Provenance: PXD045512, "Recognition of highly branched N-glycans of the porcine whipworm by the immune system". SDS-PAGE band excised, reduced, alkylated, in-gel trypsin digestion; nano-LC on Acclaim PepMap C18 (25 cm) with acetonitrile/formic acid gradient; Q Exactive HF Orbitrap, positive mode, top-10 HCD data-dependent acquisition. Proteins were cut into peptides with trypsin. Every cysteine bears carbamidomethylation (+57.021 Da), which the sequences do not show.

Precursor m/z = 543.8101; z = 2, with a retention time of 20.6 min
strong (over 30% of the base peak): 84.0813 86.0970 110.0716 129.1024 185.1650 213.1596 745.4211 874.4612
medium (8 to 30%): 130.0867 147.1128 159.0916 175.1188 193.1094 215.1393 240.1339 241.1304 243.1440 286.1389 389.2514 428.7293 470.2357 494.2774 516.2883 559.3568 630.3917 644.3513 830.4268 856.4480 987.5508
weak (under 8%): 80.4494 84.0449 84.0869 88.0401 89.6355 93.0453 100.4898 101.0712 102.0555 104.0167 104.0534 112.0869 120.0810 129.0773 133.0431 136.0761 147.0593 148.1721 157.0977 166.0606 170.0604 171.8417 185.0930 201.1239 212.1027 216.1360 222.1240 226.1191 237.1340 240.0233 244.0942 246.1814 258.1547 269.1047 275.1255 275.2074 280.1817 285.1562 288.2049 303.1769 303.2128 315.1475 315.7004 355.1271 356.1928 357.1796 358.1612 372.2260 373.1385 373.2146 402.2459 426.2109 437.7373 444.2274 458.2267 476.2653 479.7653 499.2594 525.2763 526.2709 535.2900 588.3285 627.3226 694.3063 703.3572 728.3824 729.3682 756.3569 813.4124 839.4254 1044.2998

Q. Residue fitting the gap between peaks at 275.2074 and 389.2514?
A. The residue mass of asparagine (N) is 114.0429, which matches the gap of 114.0440.

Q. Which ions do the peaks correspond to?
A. 147.1128: y1 +K, 275.2074: y2 +K, 389.2514: y3 +N, 559.3568: y5 +GL, 280.1817: y5++, 630.3917: y6 +A, 315.7004: y6++, 745.4211: y7 +D, 373.2146: y7++, 874.4612: y8 +E, 437.7373: y8++, 987.5508: y9 +L, 494.2774: y9++, 213.1596: b2 +VL, 129.1024: y1-H2O, 130.0867: y1-NH3, 372.2260: y3-NH3, 856.4480: y8-H2O, 428.7293: y8-H2O++, 185.1650: a2, 243.1440: int NK, 244.0942: int DAG, 285.1562: int GLN, 356.1928: int AGLN, 357.1796: int DAGL, 358.1612: int LED, 373.1385: int EDAG, 84.0449: immonium E-H2O, 84.0813: immonium K-NH3, 86.0970: immonium L/I, 88.0401: immonium D, 102.0555: immonium E

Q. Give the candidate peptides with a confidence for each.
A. VLEDAGLNKK
P(correct): 0.99

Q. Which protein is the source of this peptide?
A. Uncharacterized protein (M514_09088, A0A085N5I2), residues 828 to 837 (shared; other genes: 1).

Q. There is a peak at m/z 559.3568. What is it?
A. m/z 559.3568 is labelled y5, which refers to the last 5 residues (GLNKK), charge 1+.

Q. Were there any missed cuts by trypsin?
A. Missed sites: 1, after K9.

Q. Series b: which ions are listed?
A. b2.